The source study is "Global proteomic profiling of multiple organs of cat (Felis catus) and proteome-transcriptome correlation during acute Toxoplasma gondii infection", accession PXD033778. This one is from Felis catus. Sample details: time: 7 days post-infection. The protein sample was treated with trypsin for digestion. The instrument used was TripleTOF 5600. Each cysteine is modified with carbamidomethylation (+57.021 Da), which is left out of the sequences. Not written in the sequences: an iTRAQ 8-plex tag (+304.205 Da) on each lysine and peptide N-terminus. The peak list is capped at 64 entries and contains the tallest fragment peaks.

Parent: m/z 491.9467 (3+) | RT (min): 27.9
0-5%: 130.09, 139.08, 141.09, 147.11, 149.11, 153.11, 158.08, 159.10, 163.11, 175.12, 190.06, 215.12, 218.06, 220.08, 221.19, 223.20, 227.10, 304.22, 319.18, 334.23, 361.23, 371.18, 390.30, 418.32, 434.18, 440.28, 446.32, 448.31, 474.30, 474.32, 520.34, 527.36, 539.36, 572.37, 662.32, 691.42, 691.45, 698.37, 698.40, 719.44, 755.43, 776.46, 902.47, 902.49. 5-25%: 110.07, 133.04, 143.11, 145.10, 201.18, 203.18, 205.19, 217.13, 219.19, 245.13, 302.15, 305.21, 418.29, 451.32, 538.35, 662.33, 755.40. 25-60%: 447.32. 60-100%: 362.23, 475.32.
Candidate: GLPFGCSK, 0.99
Modified residues: only the fixed ones
Molecular formula: C52[13C]14H108N16[15N]2O17S
Calculated monoisotopic mass: 1472.8271 Da
Backbone bonds with an ion: 7 of 7
Measured neutral mass: 1472.818 Da
Residues the ladder does not order: none
Labelled peaks: 133.04 (Imm-C(cam)), 190.06 (int(GC-CO)), 217.13 (int(PF-CO)), 218.06 (int(GC)), 245.13 (int(PF)), 305.21 (whole tag), 334.23 (a1+), 362.23 (b1+), 447.32 (a2+), 451.32 (y1+), 475.32 (b2+), 520.34 (y2-H2O+), 538.35 (y2+), 572.37 (b3+), 698.37 (y3+), 719.44 (b4+), 755.40 (y4+), 776.46 (b5+), 902.47 (y5+)